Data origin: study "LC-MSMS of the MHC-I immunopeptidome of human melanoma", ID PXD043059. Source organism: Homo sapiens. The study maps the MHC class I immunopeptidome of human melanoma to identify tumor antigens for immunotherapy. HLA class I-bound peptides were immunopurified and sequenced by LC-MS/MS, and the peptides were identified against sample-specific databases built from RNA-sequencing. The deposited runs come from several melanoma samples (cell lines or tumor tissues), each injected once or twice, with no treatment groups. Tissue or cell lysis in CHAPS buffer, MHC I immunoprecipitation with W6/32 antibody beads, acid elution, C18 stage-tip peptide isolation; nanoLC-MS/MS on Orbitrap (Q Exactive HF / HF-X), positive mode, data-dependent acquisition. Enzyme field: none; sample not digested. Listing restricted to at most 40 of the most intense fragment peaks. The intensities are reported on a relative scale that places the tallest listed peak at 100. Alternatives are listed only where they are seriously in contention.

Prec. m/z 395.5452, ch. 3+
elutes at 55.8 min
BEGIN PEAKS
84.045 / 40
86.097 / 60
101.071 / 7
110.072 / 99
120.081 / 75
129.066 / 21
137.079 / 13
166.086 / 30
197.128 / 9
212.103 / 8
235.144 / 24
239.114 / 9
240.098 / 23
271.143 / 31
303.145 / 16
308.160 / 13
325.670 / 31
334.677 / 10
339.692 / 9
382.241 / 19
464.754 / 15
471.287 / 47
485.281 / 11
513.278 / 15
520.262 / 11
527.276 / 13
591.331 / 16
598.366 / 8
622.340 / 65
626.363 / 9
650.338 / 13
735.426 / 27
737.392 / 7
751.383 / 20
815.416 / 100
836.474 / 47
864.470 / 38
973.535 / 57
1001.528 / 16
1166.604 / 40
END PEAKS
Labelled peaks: 84.045 is imm E-H2O | 86.097 is imm L/I | 101.071 is a1 | 110.072 is imm H | 120.081 is imm F | 166.086 is y1 | 239.114 is b2-H2O | 240.098 is b2-NH3 | 303.145 is y2 | 464.754 is y8 2+ | 520.262 is y9-NH3 2+ | 751.383 is b7-H2O | 815.416 is y7 | 864.470 is b8-H2O | 1001.528 is b9-H2O
ID: QQIGERGIHF (prob. 90%)
Elemental formula: C52H81N17O15; Calculated mass: 1183.6098 Da; Explained intensity: 50%; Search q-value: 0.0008; Source protein: Mediator of RNA polymerase II transcription subunit 25 (MED25, Q71SY5); Species: Homo sapiens; Measured neutral mass: 1183.614 Da; Residues whose order the peaks leave open: G4-I8